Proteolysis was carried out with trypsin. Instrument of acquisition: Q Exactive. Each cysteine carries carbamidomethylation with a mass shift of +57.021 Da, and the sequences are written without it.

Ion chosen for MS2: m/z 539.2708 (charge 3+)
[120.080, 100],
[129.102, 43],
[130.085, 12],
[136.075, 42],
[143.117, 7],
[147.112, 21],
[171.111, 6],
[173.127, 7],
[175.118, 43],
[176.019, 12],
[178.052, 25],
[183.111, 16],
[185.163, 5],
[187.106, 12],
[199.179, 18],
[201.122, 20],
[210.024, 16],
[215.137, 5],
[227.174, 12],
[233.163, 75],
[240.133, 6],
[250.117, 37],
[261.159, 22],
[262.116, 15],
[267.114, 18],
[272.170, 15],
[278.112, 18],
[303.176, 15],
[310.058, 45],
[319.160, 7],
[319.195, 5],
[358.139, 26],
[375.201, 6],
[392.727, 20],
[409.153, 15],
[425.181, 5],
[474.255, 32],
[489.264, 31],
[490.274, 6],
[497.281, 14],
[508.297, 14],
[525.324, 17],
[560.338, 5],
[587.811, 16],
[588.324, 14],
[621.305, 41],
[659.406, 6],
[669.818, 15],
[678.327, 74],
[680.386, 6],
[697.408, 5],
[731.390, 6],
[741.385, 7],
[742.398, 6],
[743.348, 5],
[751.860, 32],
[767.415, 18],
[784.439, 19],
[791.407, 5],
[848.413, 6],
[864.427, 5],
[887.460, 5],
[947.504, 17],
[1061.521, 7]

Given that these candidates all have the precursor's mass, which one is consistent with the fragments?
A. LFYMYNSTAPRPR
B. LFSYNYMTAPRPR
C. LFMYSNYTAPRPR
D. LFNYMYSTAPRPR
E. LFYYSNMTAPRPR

D, i.e. LFNYMYSTAPRPR.

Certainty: 99%
Assignments: 175.118 = y1; 272.170 = y2; 525.324 = y4; 697.408 = y6; 784.439 = y7; 392.727 = y7^2; 947.504 = y8; 474.255 = y8^2; 621.305 = y10^2; 678.327 = y11^2; 751.860 = y12^2; 261.159 = b2; 375.201 = b3; 508.297 = y4-17; 680.386 = y6-17; 767.415 = y7-17; 1061.521 = y9-17; 669.818 = y11-17^2; 743.348 = y12-17^2; 233.163 = a2; 250.117 = int(NY-28); 262.116 = int(FN); 278.112 = int(NY); 409.153 = int(NYM); 425.181 = int(FNY); 120.080 = Imm-F; 136.075 = Imm-Y